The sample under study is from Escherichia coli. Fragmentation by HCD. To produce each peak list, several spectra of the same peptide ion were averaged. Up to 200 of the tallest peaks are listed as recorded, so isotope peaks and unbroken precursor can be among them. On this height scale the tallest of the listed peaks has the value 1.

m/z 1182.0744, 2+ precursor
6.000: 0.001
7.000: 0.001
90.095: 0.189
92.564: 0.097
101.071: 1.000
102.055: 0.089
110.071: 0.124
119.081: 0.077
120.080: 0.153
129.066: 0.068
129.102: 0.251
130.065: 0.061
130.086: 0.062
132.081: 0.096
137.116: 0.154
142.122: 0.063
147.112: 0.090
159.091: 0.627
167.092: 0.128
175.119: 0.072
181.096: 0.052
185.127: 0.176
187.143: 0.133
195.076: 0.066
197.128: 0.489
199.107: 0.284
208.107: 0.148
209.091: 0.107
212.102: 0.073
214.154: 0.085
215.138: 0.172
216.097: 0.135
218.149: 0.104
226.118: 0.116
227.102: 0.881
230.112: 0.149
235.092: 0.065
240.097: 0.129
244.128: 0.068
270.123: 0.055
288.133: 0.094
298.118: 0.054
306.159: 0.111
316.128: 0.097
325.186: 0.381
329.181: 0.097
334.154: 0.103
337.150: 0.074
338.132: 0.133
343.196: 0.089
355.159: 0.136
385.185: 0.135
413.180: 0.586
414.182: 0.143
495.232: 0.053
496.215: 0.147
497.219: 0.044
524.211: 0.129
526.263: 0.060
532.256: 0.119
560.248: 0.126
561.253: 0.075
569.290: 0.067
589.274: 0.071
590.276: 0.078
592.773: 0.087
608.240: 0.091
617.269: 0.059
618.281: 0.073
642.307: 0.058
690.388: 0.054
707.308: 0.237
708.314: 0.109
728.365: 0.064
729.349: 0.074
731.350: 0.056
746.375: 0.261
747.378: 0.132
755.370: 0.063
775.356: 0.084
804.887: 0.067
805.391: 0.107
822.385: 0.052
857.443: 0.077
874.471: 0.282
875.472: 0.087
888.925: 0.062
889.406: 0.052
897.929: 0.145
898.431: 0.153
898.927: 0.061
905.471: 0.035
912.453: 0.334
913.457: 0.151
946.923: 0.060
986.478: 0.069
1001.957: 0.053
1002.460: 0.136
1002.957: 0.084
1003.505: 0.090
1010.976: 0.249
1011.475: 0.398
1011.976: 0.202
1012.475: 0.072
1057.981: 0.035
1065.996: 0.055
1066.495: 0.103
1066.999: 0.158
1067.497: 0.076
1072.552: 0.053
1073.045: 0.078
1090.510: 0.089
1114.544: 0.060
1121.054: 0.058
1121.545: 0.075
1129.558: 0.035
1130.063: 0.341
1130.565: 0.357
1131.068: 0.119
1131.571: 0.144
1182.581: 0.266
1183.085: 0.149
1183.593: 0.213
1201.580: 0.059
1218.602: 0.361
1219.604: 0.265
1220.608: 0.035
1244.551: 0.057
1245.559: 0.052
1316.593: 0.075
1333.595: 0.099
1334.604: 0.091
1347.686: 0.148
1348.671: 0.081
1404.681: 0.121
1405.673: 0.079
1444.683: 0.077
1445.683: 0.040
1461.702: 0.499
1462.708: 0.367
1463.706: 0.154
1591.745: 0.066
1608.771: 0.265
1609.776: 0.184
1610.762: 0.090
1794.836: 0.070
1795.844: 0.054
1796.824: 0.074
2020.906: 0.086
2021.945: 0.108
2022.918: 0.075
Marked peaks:
ion	m/z
y1	147.112
y2	218.149
y5	590.276
y6	746.375
y7	874.471
y8	1003.505
y10	1218.602
y11	1404.681
y12	1461.702
y12(2+)	731.350
y13	1608.771
y13(2+)	804.887
y14	1794.836
y14(2+)	897.929
y16(2+)	1010.976
b2	215.138
b3	343.196
b5	569.290
b6	755.370
y1-H2O	129.102
y1-NH3	130.086
y3-H2O	329.181
y6-H2O	728.365
y6-NH3	729.349
y7-NH3	857.443
y8-NH3	986.478
y9-NH3	1114.544
y10-NH3	1201.580
y12-NH3	1444.683
y13-NH3	1591.745
y14-H2O(2+)	888.925
y14-NH3(2+)	889.406
y16-NH3(2+)	1002.460
y17-H2O(2+)	1065.996
y17-NH3(2+)	1066.495
b2-H2O	197.128
b3-H2O	325.186
a2	187.143
int QPE-H2O	337.150
int QPE	355.159
int PEW	413.180
int PEWF	560.248
int PEWFG	617.269
imm(Q)	101.071
imm(E)	102.055
imm(F)	120.080
imm(W)	159.091
int PEW M+1	414.182
int PEWF M+1	561.253
y6 M+1	747.378
y13(2+) M+1	805.391
y7 M+1	875.472
y14(2+) M+1	898.431
y14(2+) M+2	898.927
y16-NH3(2+) M+1	1002.957
y16(2+) M+1	1011.475
y16(2+) M+2	1011.976
y16(2+) M+3	1012.475
y17-NH3(2+) M+1	1066.999
y17-NH3(2+) M+2	1067.497
y10 M+1	1219.604
y10 M+2	1220.608
y11 M+1	1405.673
y12-NH3 M+1	1445.683
y12 M+1	1462.708
y12 M+2	1463.706
y13 M+1	1609.776
y13 M+2	1610.762
y14 M+1	1795.844
y14 M+2	1796.824
Interpretation: LTQPEWFGWSQEKRNEEAK
Confidence: 99%
Other possibilities: none close
Modified residues: none | Chemical formula: C106H155N29O33 | Explained intensity: 55% | Bonds covered: 13 of 18 | Organism: Escherichia coli | Residues whose order the peaks leave open: L1-T2, P4-E5, S10-Q11, N15-E17